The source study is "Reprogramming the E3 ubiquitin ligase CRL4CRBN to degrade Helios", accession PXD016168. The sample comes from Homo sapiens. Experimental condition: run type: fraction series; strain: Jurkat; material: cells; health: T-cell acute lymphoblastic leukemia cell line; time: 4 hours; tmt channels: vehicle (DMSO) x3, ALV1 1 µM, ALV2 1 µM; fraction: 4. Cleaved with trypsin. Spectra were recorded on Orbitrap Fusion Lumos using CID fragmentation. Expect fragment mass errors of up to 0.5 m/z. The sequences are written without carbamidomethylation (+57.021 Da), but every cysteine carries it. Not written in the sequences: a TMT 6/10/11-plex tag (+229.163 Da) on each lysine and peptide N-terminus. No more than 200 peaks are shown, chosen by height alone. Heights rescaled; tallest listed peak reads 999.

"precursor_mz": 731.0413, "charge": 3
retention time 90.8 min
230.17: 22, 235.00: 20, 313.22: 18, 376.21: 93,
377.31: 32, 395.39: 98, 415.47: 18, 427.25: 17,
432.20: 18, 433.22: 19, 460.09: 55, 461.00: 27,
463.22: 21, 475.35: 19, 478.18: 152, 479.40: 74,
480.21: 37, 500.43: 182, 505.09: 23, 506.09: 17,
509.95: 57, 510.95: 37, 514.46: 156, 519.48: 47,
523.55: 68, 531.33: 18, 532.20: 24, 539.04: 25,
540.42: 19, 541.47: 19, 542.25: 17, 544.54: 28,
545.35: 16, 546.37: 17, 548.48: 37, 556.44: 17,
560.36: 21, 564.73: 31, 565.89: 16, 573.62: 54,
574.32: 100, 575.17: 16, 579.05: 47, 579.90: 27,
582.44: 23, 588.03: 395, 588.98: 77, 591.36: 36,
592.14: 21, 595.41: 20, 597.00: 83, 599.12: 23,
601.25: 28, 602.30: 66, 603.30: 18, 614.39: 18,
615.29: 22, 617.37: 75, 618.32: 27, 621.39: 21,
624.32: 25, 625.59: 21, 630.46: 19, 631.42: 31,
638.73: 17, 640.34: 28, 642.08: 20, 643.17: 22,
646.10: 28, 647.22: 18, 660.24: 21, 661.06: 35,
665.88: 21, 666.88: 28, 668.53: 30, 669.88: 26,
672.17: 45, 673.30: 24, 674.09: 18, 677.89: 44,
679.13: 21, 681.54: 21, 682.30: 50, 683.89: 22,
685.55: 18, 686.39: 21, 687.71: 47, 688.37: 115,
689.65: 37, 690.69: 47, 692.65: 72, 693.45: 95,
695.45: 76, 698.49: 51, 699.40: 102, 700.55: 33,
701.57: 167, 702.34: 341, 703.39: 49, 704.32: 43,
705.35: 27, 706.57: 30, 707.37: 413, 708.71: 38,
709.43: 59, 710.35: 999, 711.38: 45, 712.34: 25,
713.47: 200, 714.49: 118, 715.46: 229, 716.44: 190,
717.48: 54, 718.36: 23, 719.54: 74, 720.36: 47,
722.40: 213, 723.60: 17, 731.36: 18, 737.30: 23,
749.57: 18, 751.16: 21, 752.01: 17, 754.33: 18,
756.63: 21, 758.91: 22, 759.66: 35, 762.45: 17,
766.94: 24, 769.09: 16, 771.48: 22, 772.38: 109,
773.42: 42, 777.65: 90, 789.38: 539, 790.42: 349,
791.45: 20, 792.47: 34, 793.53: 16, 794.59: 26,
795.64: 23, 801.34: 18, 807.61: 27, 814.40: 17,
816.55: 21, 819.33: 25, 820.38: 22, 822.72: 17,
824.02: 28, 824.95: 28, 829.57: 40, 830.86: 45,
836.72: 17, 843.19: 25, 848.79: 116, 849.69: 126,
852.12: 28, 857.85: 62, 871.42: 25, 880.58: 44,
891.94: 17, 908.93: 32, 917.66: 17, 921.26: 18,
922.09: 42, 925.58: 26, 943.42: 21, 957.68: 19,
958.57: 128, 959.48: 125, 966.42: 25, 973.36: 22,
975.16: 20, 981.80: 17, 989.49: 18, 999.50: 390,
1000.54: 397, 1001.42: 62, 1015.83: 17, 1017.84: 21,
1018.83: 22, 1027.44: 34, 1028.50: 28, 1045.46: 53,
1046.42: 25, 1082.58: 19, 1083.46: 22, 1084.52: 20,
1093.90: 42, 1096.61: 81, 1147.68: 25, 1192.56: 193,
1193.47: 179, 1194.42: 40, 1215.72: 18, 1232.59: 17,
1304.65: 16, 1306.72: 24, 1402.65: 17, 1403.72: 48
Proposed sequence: SVDAIGGESM[Oxidation]PIPTIDTSR
Probability correct: 0.99
Error: -0.9 ppm | Explained intensity: 39% | Cleavages seen: 9 of 18 | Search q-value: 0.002 | Protein: Poly(A) polymerase gamma (PAPOLG, Q9BWT3) | Position in protein: 684-702 | Organism: Homo sapiens | Observed mass: 2190.102 Da
Peak labels: 395.39: y7^2 | 478.18: y4 | 500.43: y9^2 | 514.46: b9-H2O^2 | 588.03: b10-H2O^2 | 591.36: y5 | 597.00: b10^2 | 602.30: b4 | 603.30: b4 13C | 702.34: b12^2 | 710.35: y13^2 | 715.46: b5 | 772.38: b6 | 773.42: b6 13C | 789.38: y7 | 790.42: y7 13C | 958.57: b8 | 999.50: y9 | 1045.46: b9 | 1046.42: b9 13C | 1192.56: b10 | 1193.47: b10 13C